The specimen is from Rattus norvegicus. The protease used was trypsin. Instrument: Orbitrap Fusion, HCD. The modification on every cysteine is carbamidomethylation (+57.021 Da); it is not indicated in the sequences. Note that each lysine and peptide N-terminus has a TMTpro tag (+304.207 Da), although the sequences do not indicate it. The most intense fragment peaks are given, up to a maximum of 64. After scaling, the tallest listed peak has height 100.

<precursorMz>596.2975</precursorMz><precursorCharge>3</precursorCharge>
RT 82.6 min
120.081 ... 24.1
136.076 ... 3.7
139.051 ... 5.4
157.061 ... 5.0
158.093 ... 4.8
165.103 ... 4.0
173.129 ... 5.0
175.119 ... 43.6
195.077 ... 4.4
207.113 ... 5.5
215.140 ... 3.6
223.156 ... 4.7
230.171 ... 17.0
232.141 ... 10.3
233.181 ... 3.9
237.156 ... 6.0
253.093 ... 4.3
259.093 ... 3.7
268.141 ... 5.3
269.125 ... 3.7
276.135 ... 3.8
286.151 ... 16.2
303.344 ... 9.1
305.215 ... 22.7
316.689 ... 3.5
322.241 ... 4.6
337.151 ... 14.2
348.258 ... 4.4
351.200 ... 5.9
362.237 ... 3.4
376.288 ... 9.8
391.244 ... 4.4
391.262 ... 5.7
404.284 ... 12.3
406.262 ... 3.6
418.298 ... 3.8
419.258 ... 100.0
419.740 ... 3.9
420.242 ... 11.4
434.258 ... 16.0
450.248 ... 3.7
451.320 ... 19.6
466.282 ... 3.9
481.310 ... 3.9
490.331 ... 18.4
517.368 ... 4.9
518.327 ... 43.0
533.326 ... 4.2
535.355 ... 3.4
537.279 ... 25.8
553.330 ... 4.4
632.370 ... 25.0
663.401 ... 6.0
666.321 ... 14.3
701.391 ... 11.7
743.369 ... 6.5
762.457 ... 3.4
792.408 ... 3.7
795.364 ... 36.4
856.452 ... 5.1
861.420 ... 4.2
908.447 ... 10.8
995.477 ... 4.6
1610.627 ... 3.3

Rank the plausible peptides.
#1 NVNCSIEESFQR, confident

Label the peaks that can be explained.
175.119 → y1+
450.248 → y3+
537.279 → y4+
666.321 → y5+
795.364 → y6+
908.447 → y7+
995.477 → y8+
419.258 → b1+
518.327 → b2+
632.370 → b3+
792.408 → b4+
158.093 → y1-NH3+
286.151 → y2-NH3+
861.420 → b5-H2O+
391.262 → a1+
490.331 → a2+
259.093 → internal EE
276.135 → internal FQ
120.081 → imm F
305.215 → cleaved tag

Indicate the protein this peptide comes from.
Hydroxymethylglutaryl-CoA lyase, mitochondrial (Hmgcl, P97519), residues 138 to 149.

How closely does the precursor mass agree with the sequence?
The calculated m/z equals 596.2953; accordingly, the error equals +3.7 ppm.

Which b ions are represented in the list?
b1, b2, b3 and b4.

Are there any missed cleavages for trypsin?
None.